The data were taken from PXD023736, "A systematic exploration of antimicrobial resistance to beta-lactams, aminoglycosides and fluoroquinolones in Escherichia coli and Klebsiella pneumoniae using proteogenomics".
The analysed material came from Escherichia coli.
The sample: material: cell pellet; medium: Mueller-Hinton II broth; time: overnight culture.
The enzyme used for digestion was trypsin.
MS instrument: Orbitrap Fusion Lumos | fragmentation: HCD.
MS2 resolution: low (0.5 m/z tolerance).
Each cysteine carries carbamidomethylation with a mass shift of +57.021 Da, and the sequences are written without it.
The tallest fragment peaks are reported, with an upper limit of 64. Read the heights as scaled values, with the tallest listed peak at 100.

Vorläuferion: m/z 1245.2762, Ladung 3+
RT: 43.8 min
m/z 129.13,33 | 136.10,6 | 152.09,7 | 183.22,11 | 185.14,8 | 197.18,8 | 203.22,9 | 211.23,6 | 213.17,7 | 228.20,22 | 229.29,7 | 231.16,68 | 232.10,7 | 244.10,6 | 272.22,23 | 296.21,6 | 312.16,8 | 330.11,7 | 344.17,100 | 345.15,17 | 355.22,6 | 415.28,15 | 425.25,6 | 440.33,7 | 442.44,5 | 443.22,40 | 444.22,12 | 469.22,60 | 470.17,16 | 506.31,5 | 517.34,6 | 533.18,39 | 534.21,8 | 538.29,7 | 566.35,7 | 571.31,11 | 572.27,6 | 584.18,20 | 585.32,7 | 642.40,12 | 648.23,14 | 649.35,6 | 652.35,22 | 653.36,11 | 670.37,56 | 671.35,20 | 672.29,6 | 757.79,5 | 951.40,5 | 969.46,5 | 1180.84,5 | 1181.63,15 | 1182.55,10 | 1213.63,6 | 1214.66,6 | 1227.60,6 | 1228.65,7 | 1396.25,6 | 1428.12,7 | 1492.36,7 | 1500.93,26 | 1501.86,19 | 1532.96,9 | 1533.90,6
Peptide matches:
1. TELVKVPLPVVAQTAPEQQEENNADNRDN(+0.98)GGM(+15.99)PR (0.85)
2. none of these (0.15)
PTMs: deamidation on N29 and oxidation on M32; Precursor error: +1.5 ppm; Share of listed intensity explained: 52%; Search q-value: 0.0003; Organism: Escherichia coli; Precursor neutral mass: 3732.807 Da
Explained peaks:
mz,ion
203.22,a2
231.16,b2
272.22,y2
344.17,b3
415.28,a4
425.25,b4-H2O
443.22,b4
444.22,b4 isotope
517.34,y9^2+
533.18,y5
534.21,y5 isotope
571.31,b5
642.40,a6
648.23,y6
649.35,y6 isotope
652.35,b6-H2O
670.37,b6
671.35,b6 isotope
1228.65,b12-H2O
1428.12,y26^2+
1532.96,y28^2+